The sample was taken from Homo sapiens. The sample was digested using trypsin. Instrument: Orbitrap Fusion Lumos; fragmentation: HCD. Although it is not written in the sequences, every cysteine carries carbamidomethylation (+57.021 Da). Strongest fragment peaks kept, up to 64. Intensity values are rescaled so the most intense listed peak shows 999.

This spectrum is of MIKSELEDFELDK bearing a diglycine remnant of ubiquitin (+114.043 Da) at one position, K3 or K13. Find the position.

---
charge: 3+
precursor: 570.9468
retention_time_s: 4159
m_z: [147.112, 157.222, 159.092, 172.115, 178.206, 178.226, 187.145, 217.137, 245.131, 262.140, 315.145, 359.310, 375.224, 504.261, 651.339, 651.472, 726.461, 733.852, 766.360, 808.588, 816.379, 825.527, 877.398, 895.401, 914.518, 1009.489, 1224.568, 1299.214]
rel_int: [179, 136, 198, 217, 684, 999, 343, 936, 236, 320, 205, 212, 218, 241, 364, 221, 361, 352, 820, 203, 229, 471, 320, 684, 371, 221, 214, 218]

It is K3, and not K13, that fits y5 at 651.339, y6 at 766.360 and y7 at 895.401. The site is K3, and the peptide is written MIK(+114.04)SELEDFELDK.

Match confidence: 0.99
Ion assignments:
mz,ion
147.112,y1 +K
262.140,y2 +D
375.224,y3 +L
504.261,y4 +E
651.339,y5 +F
766.360,y6 +D
895.401,y7 +E
1224.568,y10 +SEL
733.852,y11++ +K(+114.04)
245.131,b2 +MI
877.398,y7-H2O
217.137,a2